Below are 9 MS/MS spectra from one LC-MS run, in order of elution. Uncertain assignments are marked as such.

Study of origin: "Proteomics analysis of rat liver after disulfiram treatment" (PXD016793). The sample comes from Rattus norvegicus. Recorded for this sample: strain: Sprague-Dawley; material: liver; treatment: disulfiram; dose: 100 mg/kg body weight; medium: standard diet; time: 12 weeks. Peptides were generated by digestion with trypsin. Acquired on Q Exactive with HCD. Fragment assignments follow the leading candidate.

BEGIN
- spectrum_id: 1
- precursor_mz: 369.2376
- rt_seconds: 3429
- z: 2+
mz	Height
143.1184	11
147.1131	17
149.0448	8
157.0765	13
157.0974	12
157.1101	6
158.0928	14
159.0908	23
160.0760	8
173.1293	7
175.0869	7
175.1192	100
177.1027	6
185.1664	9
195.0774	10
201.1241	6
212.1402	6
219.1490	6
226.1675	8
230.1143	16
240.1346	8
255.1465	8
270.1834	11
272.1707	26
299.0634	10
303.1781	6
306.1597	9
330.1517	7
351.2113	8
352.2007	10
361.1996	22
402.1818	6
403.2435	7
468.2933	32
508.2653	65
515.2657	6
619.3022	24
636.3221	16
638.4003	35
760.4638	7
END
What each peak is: 175.1192 -> y1, 272.1707 -> y2, 468.2933 -> y4, 638.4003 -> y6, 157.0974 -> b2, 270.1834 -> b3, 157.1101 -> y1-H2O, 158.0928 -> y1-NH3, 255.1465 -> y2-NH3, 352.2007 -> y3-NH3
Peptide call: VGIVPPR, probable
Modifications: none; Chemical formula: C34H60N10O8; Precursor error: +1.5 ppm; Matched intensity: 41%; Residues whose order the peaks leave open: V4-P5

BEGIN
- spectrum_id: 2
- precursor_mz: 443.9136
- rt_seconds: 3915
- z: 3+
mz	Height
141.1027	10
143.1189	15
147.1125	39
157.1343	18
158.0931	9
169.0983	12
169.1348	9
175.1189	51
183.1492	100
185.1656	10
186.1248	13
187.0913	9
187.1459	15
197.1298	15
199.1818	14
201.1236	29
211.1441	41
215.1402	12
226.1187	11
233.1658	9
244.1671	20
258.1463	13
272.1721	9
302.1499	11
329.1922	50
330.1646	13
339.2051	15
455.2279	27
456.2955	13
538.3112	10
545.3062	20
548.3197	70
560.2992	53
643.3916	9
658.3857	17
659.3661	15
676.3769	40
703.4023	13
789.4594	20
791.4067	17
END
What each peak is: 175.1189 -> y1, 272.1721 -> y2, 329.1922 -> y3, 455.2279 -> y8(2+), 560.2992 -> y10(2+), 211.1441 -> b2, 158.0931 -> y1-NH3, 183.1492 -> a2, 676.3769 -> int. PLPPRD
Peptide call: LPPLPPRDDGPR, probable
Modifications: none; Chemical formula: C59H96N18O17; Precursor error: -0.8 ppm; Matched intensity: 43%; Residues whose order the peaks leave open: L1-P2, P3-L4, P5-D9

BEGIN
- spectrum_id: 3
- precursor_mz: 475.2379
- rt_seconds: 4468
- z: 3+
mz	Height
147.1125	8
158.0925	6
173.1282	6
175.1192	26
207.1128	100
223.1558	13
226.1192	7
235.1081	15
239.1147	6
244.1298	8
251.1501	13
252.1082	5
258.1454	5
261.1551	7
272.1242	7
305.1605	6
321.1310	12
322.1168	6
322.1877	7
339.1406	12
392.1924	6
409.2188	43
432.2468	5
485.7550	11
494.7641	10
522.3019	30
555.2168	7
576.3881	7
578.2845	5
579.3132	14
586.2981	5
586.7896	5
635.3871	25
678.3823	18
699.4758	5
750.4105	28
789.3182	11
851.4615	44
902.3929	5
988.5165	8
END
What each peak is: 175.1192 -> y1, 322.1877 -> y2, 409.2188 -> y3, 522.3019 -> y4, 635.3871 -> y5, 750.4105 -> y6, 851.4615 -> y7, 988.5165 -> y8, 494.7641 -> y8(2+), 235.1081 -> b2, 789.3182 -> b7, 902.3929 -> b8, 158.0925 -> y1-NH3, 305.1605 -> y2-NH3, 392.1924 -> y3-NH3, 485.7550 -> y8-H2O(2+), 586.2981 -> y10-H2O(2+), 586.7896 -> y10-NH3(2+), 207.1128 -> a2, 239.1147 -> int. HT, 252.1082 -> int. NH, 321.1310 -> int. SNH-H2O, 339.1406 -> int. SNH
Peptide call: AYSNHTDIISFR, secure
Modifications: none; Chemical formula: C63H94N18O20; Precursor error: +1.9 ppm; Matched intensity: 75%; Residues whose order the peaks leave open: A1-Y2, S3-N4

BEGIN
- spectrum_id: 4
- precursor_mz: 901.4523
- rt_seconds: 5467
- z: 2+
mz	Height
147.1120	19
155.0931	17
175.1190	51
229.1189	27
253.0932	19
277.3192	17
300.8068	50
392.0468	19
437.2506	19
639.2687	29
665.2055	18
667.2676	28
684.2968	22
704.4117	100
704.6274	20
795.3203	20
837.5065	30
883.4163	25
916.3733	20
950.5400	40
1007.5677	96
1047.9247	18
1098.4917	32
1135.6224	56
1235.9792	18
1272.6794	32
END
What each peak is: 175.1190 -> y1, 437.2506 -> y3, 704.4117 -> y6, 950.5400 -> y8, 1007.5677 -> y9, 1135.6224 -> y10, 1272.6794 -> y11, 229.1189 -> b2, 667.2676 -> b6, 795.3203 -> b7, 1098.4917 -> b10, 639.2687 -> a6, 253.0932 -> int. DH
Peptide call: VEADDHQGFVPAVYVR, probable
Modifications: none; Chemical formula: C81H120N22O25; Precursor error: +5.9 ppm; Matched intensity: 65%; Residues whose order the peaks leave open: V1-E2, A3-D5, F9-V10, P11-V13, Y14-V15

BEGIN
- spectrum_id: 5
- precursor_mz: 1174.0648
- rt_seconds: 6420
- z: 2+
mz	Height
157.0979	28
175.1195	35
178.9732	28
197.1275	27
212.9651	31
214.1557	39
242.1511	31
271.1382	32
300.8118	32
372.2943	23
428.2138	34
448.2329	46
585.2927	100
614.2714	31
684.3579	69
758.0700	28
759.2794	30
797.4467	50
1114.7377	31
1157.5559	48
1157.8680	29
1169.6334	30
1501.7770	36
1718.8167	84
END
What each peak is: 175.1195 -> y1, 448.2329 -> y3, 585.2927 -> y4, 684.3579 -> y5, 797.4467 -> y6, 1169.6334 -> y10, 242.1511 -> b2, 428.2138 -> b4, 214.1557 -> a2
Peptide call: QIADMAGC[Carbamidomethyl]ETTTSAIIVHC[Carbamidomethyl]LR, probable
Modifications: carbamidomethylation on C8 and carbamidomethylation on C19; Chemical formula: C96H163N29O33S3; Precursor error: +0.9 ppm; Matched intensity: 46%; Residues whose order the peaks leave open: Q1-I2, A3-D4, M5-T11, T12-I15, C19-L20

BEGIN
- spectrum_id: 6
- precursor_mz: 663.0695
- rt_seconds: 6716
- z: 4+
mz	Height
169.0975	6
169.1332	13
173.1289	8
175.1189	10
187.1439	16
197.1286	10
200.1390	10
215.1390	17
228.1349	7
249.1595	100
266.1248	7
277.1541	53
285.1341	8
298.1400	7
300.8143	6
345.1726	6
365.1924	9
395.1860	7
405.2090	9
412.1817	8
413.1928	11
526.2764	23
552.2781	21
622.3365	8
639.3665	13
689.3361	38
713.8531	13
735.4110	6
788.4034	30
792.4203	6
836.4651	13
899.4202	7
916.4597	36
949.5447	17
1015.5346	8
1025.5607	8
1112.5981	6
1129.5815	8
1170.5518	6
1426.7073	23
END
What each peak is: 1170.5518 -> y10, 285.1341 -> b2, 413.1928 -> b3, 526.2764 -> b4, 639.3665 -> b5, 395.1860 -> b3-H2O, 622.3365 -> b5-NH3
Peptide call: HFQIIPVEDDGEVFHTLDDGHTK, uncertain
Probably co-isolated: IYITLTGVHQVPAENVQVHFTER/4 at m/z 663.60, with 175.1189 -> y1, 277.1541 -> b2, 405.2090 -> y3, 552.2781 -> y4, 689.3361 -> y5, 788.4034 -> y6, 916.4597 -> y7, 1015.5346 -> y8, 1426.7073 -> y12

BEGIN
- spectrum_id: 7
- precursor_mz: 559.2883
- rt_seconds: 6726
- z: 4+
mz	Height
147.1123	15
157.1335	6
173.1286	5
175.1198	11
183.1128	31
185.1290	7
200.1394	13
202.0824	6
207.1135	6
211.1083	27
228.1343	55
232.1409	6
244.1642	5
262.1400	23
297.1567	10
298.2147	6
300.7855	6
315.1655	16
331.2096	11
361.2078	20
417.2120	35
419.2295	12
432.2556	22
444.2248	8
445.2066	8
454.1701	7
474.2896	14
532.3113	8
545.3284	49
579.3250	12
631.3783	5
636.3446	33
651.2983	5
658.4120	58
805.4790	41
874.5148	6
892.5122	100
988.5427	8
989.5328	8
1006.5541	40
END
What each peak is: 175.1198 -> y1, 232.1409 -> y2, 331.2096 -> y3, 432.2556 -> y4, 579.3250 -> y5, 636.3446 -> y6, 454.1701 -> b4, 651.2983 -> b12(2+), 202.0824 -> a2
Peptide call: DNHSPEVQHGSLLALGFTVGR, probable
Modifications: none; Chemical formula: C97H152N30O31; Precursor error: +0.1 ppm; Matched intensity: 15%; Residues whose order the peaks leave open: D1-S4, P5-L12, L13-L15

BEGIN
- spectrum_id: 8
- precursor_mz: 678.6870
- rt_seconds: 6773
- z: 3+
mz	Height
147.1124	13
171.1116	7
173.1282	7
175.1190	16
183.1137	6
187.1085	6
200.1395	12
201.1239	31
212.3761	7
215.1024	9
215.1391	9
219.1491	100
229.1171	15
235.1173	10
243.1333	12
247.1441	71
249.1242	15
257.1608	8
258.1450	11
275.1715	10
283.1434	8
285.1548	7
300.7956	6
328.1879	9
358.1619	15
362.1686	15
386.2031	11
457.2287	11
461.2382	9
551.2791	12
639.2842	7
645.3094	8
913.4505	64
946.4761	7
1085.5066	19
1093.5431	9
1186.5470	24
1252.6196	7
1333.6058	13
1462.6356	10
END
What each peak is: 175.1190 -> y1, 645.3094 -> y5, 946.4761 -> y8, 1093.5431 -> y9, 171.1116 -> b2, 285.1548 -> b3, 386.2031 -> b4, 257.1608 -> a3
Peptide call: LGNTQGVISAFSTIM[Oxidation]SVHR, probable
Modifications: oxidation on M15; Chemical formula: C87H144N26O28S; Precursor error: +1.4 ppm; Matched intensity: 11%; Residues whose order the peaks leave open: L1-G2, Q5-A10, S12-I14, M15-H18

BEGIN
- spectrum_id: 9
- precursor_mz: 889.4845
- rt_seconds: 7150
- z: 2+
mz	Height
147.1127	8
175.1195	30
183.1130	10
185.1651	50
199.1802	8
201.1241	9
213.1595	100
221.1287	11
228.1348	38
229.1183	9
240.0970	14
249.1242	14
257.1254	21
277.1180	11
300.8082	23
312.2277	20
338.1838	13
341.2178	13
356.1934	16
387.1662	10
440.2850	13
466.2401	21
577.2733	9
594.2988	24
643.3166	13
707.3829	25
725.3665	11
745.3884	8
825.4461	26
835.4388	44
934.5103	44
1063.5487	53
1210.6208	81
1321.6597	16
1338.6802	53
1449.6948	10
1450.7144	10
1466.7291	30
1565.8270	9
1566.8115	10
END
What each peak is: 175.1195 -> y1, 338.1838 -> y2, 466.2401 -> y3, 594.2988 -> y4, 707.3829 -> y5, 835.4388 -> y6, 934.5103 -> y7, 1063.5487 -> y8, 1210.6208 -> y9, 1338.6802 -> y10, 1466.7291 -> y11, 213.1595 -> b2, 312.2277 -> b3, 440.2850 -> b4, 577.2733 -> y4-NH3, 1321.6597 -> y10-NH3, 185.1651 -> a2, 201.1241 -> int. EV-CO, 228.1348 -> int. VQ, 229.1183 -> int. EV, 249.1242 -> int. FE-CO, 257.1254 -> int. QQ, 277.1180 -> int. FE, 341.2178 -> int. LVQ, 356.1934 -> int. VQQ
Peptide call: VLVQQFEVQLQQYR, secure
Modifications: none; Chemical formula: C81H128N22O23; Precursor error: +1.2 ppm; Matched intensity: 81%; Residues whose order the peaks leave open: V1-L2